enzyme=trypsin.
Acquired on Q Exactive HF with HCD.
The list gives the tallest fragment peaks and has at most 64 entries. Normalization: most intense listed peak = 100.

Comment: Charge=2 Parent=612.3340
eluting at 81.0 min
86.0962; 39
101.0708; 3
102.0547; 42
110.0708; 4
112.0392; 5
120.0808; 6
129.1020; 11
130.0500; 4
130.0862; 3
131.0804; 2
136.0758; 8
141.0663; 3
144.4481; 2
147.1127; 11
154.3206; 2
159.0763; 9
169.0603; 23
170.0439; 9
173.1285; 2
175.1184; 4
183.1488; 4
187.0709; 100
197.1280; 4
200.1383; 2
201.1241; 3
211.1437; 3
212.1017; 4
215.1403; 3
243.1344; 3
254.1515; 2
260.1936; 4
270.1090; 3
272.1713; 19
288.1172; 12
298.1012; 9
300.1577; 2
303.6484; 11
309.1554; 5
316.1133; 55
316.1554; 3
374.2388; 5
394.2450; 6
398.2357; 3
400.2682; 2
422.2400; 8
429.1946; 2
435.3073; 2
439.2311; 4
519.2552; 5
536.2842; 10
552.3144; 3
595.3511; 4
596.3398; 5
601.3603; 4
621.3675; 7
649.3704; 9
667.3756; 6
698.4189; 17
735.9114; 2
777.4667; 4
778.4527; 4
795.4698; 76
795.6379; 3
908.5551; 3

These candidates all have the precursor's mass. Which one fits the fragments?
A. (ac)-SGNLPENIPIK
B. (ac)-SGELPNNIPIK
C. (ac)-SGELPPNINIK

C, peptide (ac)-SGELPPNINIK. In terms of matched b and y ions, the counts are 4 for A, 10 for B and 12 for C.

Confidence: high, 99%
Explained peaks: 187.0709 b2; 795.4698 y7; 316.1133 b3; 102.0547 a1; 86.0962 immonium L/I; 169.0603 b2-H2O; 698.4189 y6; 288.1172 a3; 147.1127 y1; 129.1020 y1-H2O; 536.2842 internal-PPNIN; 298.1012 b3-H2O; 159.0763 a2; 422.2400 internal-LPPN; 309.1554 internal-PPN; 374.2388 y3; 130.0500 b1; 183.1488 internal-LP-CO; 439.2311 internal-PNIN; 778.4527 y7-NH3; 212.1017 internal-PN; 260.1936 y2; 601.3603 y5; 130.0862 y1-NH3; 211.1437 internal-LP; 243.1344 internal-EL; 908.5551 y8; 552.3144 internal-PNINI; 398.2357 y7++; 215.1403 internal-EL-CO; 429.1946 b4